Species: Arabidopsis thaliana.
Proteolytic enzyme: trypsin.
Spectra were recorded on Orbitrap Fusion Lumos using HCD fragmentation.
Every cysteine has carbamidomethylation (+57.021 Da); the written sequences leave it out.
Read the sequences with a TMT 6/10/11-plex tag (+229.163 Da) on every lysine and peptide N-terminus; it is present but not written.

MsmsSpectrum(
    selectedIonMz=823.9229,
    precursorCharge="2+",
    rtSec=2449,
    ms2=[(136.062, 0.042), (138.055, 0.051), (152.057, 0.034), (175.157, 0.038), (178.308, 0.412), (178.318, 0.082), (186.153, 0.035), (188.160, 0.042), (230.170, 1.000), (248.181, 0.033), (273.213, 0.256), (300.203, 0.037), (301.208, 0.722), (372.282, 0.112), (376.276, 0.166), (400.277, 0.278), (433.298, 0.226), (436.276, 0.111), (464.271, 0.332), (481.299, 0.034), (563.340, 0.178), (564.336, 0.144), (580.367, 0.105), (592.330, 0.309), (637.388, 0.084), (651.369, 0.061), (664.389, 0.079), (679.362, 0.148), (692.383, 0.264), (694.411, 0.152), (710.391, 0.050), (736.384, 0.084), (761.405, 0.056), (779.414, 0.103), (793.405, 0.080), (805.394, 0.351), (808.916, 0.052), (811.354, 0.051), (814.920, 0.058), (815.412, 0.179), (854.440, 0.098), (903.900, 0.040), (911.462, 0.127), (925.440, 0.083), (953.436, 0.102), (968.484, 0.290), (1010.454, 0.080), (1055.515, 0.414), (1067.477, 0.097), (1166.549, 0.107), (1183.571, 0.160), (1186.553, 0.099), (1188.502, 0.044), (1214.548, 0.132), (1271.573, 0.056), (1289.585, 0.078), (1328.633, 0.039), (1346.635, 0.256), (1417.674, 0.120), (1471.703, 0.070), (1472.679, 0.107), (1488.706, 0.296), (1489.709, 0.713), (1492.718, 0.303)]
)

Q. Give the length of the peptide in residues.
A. The peptide is 12 residues long.

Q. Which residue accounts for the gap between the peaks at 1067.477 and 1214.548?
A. The residue matching the gap of 147.071 is phenylalanine (F), residue mass 147.068.

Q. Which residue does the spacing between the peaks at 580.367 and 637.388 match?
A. The spacing of 57.021 matches glycine (G), whose residue mass is 57.021.

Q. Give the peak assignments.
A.
* 230.170 = tag ion
* 273.213 = a1
* 301.208 = b1
* 376.276 = y1
* 433.298 = y2
* 436.276 = a2
* 464.271 = b2
* 563.340 = y3-NH3
* 564.336 = a3
* 580.367 = y3
* 592.330 = b3
* 637.388 = y4
* 651.369 = a4
* 679.362 = b4
* 694.411 = y5
* 736.384 = b5
* 793.405 = b6
* 814.920 = parent-H2O++
* 815.412 = parent-NH3++
* 854.440 = y6
* 911.462 = y7
* 925.440 = a7
* 953.436 = b7
* 968.484 = y8
* 1010.454 = b8
* 1055.515 = y9
* 1067.477 = b9
* 1166.549 = y10-NH3
* 1183.571 = y10
* 1186.553 = a10
* 1214.548 = b10
* 1271.573 = b11
* 1328.633 = y11-H2O
* 1346.635 = y11

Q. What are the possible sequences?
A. AYQSGGCGGFGK
Probability correct: 99%
Runners-up: none